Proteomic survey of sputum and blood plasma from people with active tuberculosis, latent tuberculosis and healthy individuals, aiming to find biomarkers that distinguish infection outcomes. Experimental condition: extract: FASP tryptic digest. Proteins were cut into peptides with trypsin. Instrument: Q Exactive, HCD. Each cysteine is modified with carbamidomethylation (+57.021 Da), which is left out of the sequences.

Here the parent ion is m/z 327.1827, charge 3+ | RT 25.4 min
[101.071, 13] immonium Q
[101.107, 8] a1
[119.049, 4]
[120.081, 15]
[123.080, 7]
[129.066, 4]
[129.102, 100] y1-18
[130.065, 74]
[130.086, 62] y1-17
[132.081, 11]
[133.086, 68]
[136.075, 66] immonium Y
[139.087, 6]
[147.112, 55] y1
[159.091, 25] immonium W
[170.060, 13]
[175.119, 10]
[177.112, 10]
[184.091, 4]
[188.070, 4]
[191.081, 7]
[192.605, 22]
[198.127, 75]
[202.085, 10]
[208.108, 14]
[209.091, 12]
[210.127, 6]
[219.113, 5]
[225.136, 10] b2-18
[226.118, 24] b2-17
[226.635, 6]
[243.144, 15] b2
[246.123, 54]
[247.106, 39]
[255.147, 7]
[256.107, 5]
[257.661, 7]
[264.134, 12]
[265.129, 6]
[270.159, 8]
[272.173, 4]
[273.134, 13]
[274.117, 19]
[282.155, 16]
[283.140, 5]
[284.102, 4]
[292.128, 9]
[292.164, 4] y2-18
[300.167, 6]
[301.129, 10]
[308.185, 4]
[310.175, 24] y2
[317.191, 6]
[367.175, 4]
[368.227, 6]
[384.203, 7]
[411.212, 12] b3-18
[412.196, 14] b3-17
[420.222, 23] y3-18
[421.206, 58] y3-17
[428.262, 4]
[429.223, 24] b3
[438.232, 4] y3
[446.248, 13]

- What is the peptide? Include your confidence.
  KNWIQYK
Assignment confidence: high, 99%

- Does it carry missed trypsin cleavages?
  1, on the C-terminal side of K1.

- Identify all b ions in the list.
  b2 and b3.

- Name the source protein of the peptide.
  Fibrinogen gamma chain (FGG, P02679, Homo sapiens), residues 232 to 238.